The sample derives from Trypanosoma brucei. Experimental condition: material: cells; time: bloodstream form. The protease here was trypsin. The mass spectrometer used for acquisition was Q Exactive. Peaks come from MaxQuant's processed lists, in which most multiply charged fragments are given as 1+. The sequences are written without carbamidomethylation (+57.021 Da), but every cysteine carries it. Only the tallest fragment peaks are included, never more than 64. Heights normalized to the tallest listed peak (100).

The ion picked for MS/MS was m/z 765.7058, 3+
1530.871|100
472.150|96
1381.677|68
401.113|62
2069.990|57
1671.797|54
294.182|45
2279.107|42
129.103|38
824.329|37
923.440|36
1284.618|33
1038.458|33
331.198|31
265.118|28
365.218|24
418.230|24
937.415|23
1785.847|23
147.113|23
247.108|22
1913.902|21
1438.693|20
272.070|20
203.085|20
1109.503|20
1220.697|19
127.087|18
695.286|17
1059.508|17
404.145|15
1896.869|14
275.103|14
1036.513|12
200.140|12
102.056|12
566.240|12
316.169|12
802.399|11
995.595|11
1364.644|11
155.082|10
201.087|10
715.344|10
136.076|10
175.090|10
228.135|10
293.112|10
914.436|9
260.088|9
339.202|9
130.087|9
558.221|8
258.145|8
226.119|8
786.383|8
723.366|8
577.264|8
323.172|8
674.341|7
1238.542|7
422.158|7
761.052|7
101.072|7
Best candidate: AMLAEQAAAGPPQEQQQQSPSK (confidence 99%)
Modified residues: none | Cleavages seen: 13 of 21 | From protein: non-specific serine/threonine protein kinase (Tb03.3K10.210, Q57V67) | Location: 348-369 | Taxon: Trypanosoma brucei | Neutral mass: 2294.096 Da | Order taken from the database: A1-M2, A4-A7, P12-Q13, E14-Q15, P20-S21
What each peak is: Imm-Q = 101.07; Imm-E = 102.06; y1-H2O = 129.10; y1-NH3 = 130.09; y1 = 147.11; a2 = 175.09; b2 = 203.09; internal AGP = 226.12; b3 = 316.17; internal PPQ = 323.17; y3 = 331.20; y4 = 418.23; y6 = 674.34; b7 = 715.34; b8 = 786.38; y7 = 802.40; b10 = 914.44; y9 = 1059.51; y11 = 1284.62; y12-NH3 = 1364.64; y12 = 1381.68; y13 = 1438.69